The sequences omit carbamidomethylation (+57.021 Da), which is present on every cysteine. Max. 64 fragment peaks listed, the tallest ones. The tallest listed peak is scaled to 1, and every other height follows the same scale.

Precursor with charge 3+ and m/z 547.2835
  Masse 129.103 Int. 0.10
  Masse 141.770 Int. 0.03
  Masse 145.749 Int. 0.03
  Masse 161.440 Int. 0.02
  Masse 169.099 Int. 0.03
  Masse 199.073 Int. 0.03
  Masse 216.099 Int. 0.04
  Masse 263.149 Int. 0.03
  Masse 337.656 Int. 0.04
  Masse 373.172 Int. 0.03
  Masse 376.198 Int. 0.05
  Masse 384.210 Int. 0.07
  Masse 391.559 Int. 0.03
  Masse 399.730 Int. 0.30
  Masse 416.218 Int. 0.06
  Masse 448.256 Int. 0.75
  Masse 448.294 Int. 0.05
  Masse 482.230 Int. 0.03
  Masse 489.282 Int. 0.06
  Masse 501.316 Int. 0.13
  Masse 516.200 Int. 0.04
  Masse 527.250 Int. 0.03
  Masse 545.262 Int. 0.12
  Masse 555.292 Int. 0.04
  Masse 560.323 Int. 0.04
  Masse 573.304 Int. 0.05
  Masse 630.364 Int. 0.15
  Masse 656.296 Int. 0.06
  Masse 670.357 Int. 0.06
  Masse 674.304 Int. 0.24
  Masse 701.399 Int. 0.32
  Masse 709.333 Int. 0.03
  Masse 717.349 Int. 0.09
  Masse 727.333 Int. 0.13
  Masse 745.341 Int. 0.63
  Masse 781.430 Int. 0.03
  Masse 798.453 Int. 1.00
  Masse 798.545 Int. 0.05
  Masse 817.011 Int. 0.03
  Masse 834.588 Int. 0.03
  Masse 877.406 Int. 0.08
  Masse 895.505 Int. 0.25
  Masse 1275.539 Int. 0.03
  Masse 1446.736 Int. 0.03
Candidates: {"KTDAEEAPPAETRPK": "99%"}
Mods: none
Chemical formula: C69H114N20O26
Calculated monoisotopic mass: 1638.8213 Da
Precursor error: +4.5 ppm
Share of listed intensity explained: 83%
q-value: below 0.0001
Source protein: Inner centromere protein A isoform X1 (LOC113502905, A0A7E5WIE1)
Order not shown by the fragments: K1-A4, T12-K15
Peak labels:
  Masse 129.103 Int. 0.10 "y1-H2O"
  Masse 141.770 Int. 0.03 "unknown"
  Masse 145.749 Int. 0.03 "unknown"
  Masse 161.440 Int. 0.02 "unknown"
  Masse 169.099 Int. 0.03 "int. AP"
  Masse 199.073 Int. 0.03 "unknown"
  Masse 216.099 Int. 0.04 "unknown"
  Masse 263.149 Int. 0.03 "unknown"
  Masse 337.656 Int. 0.04 "b6^2"
  Masse 373.172 Int. 0.03 "b7^2"
  Masse 376.198 Int. 0.05 "unknown"
  Masse 384.210 Int. 0.07 "unknown"
  Masse 391.559 Int. 0.03 "unknown"
  Masse 399.730 Int. 0.30 "y7^2"
  Masse 416.218 Int. 0.06 "b4"
  Masse 448.256 Int. 0.75 "y8^2"
  Masse 448.294 Int. 0.05 "unknown"
  Masse 482.230 Int. 0.03 "unknown"
  Masse 489.282 Int. 0.06 "unknown"
  Masse 501.316 Int. 0.13 "y4"
  Masse 516.200 Int. 0.04 "unknown"
  Masse 527.250 Int. 0.03 "b5-H2O"
  Masse 545.262 Int. 0.12 "b5"
  Masse 555.292 Int. 0.04 "int. PAETR"
  Masse 560.323 Int. 0.04 "unknown"
  Masse 573.304 Int. 0.05 "unknown"
  Masse 630.364 Int. 0.15 "y5"
  Masse 656.296 Int. 0.06 "b6-H2O"
  Masse 670.357 Int. 0.06 "unknown"
  Masse 674.304 Int. 0.24 "b6"
  Masse 701.399 Int. 0.32 "y6"
  Masse 709.333 Int. 0.03 "unknown"
  Masse 717.349 Int. 0.09 "a7"
  Masse 727.333 Int. 0.13 "b7-H2O"
  Masse 745.341 Int. 0.63 "b7"
  Masse 781.430 Int. 0.03 "y7-NH3"
  Masse 798.453 Int. 1.00 "y7"
  Masse 798.545 Int. 0.05 "unknown"
  Masse 817.011 Int. 0.03 "unknown"
  Masse 834.588 Int. 0.03 "unknown"
  Masse 877.406 Int. 0.08 "unknown"
  Masse 895.505 Int. 0.25 "y8"
  Masse 1275.539 Int. 0.03 "unknown"
  Masse 1446.736 Int. 0.03 "unknown"

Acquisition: Origin (species): Trichoplusia ni. Experimental condition: strain: High Five cells; material: purified recombinant human UBR4/KCMF1/CALM1 complex with copurified insect proteins; extract: HisTrap affinity and size-exclusion purification. Cleaved with trypsin. MS2 spectra: HCD, acquired on Orbitrap Exploris 480.